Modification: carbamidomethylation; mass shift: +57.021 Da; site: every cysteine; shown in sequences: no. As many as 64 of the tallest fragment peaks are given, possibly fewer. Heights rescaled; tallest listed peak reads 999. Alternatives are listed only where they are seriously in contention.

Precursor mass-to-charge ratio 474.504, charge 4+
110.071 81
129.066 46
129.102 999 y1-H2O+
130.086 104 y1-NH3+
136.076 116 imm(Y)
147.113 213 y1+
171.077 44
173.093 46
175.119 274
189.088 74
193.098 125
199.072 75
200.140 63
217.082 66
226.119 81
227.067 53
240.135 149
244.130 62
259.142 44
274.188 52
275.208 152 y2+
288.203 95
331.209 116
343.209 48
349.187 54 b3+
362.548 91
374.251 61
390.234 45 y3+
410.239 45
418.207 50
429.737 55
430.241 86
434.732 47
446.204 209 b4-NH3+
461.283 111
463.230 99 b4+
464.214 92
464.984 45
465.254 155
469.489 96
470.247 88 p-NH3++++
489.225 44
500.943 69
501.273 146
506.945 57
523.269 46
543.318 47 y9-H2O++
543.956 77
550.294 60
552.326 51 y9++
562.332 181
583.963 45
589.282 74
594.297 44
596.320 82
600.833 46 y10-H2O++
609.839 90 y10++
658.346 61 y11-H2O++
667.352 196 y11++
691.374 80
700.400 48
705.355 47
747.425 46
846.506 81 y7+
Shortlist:
#1 KGYNVN[+0.9840]DEKAKEKDKK, probability 0.95
Modifications: deamidation on N6; Chemical formula: C81H135N23O29; Calculated mass: 1893.9796 Da; Bond coverage: 9 of 15; From protein: Brain acid soluble protein 1 (BASP1, P80723); Protein positions: 10-25; Residues whose order the peaks leave open: K1-Y3, E8-K9, A10-K13

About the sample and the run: The sample analysed here came from Homo sapiens. Sample details: clinical group: histologically normal; time: adult; material: frontal cortex; extract: basic reversed-phase peptide fractionation; method: basic reversed-phase fractionation, LTQ Orbitrap Elite; fraction: 01. Proteins were digested with trypsin. Peptide fragmentation: HCD.